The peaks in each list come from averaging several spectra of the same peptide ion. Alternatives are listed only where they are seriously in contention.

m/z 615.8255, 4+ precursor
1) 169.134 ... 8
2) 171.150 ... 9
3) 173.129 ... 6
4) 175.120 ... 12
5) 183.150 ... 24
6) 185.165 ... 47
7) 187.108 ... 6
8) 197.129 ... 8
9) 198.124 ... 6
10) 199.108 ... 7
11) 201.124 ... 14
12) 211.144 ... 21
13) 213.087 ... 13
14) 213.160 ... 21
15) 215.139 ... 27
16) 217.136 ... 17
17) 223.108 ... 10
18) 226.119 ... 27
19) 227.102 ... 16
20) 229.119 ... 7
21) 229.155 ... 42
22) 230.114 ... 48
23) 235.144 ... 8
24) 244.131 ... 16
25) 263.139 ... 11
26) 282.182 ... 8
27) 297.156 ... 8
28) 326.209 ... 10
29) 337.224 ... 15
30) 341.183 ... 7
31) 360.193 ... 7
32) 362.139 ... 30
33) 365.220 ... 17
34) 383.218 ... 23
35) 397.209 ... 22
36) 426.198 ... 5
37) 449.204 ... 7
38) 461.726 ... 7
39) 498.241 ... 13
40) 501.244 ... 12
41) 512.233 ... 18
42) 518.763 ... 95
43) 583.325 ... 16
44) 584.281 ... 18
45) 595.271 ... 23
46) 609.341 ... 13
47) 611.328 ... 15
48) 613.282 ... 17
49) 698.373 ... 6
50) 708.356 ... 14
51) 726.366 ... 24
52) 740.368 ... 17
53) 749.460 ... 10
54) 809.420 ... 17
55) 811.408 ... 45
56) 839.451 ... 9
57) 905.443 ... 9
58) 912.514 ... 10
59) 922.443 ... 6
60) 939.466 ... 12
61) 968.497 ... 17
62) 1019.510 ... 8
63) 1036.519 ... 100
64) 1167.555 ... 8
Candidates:
* IVPLADDTILELMPQAEIDAHR	firm
Modifications: none; Explained intensity: 60%
Peaks accounted for:
175.120 y1
383.218 y3
498.241 y4
611.328 y5
740.368 y6
811.408 y7
939.466 y8
1036.519 y9
518.763 y9²⁺
1167.555 y10
584.281 y10²⁺
1019.510 y18²⁺
213.160 b2
922.443 y8-NH3
461.726 y8-NH3²⁺
809.420 y14-H2O²⁺
185.165 a2
169.134 VP-CO internal
183.150 PL-CO internal
197.129 VP internal
198.124 PQ-CO internal
201.124 ID-CO internal
211.144 PL internal
215.139 TI internal
226.119 PQ internal
229.119 ID internal
282.182 PLA internal
297.156 PQA internal
397.209 PLAD internal
426.198 PQAE internal
512.233 PLADD internal
613.282 PLADDT internal

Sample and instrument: Material from Escherichia coli was analysed. Fragmentation technique: HCD.